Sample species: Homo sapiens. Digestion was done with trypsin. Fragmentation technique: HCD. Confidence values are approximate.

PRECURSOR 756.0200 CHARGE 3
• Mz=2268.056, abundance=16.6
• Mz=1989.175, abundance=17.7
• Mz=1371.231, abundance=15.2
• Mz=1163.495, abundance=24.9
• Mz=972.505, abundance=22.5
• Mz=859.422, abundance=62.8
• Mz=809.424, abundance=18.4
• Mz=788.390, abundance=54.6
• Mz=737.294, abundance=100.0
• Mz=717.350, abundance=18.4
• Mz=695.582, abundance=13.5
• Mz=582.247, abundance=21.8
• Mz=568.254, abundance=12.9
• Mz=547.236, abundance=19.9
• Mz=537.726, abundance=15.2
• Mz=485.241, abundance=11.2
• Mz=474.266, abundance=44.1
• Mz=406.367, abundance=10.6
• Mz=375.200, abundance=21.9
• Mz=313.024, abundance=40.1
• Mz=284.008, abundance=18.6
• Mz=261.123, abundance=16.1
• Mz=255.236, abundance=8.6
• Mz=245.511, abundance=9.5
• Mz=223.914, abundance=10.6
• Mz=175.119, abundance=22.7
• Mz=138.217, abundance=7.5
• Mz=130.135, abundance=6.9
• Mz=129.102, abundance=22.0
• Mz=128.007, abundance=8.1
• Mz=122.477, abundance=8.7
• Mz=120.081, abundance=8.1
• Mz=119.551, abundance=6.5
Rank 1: ADRDESSPYAAMLAAQDVAQ(deam)R (90%)
Theoretical neutral mass: 2265.0332 Da
Mass error: +2.2 ppm
Source protein: Small ribosomal subunit protein uS11 (RPS14, P62263)
Residues whose order the peaks leave open: A1-A11, Q16-D17, A19-Q20
Interpreted peaks: y1 = 175.119, y3 = 375.200, y4 = 474.266, y6 = 717.350, y7 = 788.390, y8 = 859.422, y9 = 972.505, b11 = 1163.495, b11^2 = 582.247, b10-H2O^2 = 537.726, int(PY) = 261.123